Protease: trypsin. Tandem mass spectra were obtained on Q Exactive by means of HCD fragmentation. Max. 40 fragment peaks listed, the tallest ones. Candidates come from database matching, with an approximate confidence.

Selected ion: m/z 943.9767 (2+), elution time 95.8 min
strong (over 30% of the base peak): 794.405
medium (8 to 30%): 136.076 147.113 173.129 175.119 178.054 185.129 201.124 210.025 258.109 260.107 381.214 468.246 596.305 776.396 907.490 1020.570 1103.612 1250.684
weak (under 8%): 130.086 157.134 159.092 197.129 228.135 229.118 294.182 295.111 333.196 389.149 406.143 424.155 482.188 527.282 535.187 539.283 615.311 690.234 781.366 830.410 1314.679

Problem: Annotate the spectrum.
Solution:
- 147.113: y1+ +K
- 294.182: y2+ +F
- 381.214: y3+ +S
- 468.246: y4+ +S
- 539.283: y5+ +A
- 596.305: y6+ +G
- 794.405: y8+ +PT
- 907.490: y9+ +L
- 1020.570: y10+ +L
- 1314.679: y12+ +FM(+15.99)
- 185.129: b2+ +LA
- 130.086: y1-NH3+
- 776.396: y8-H2O+
- 1103.612: y11-CH4SO+
- 1250.684: y12-CH4SO+
- 157.134: a2+
- 258.109: internal QE
- 260.107: internal MQ
- 295.111: internal FM(+15.99)
- 389.149: internal MQE
- 406.143: internal EFM(+15.99)-H2O
- 424.155: internal EFM(+15.99)

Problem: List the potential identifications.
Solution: LAMQEFM(+15.99)LLPTGASSFK
Assignment confidence: high
Also possible: -

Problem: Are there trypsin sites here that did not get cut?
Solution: The peptide contains none.

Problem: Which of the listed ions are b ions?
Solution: b2.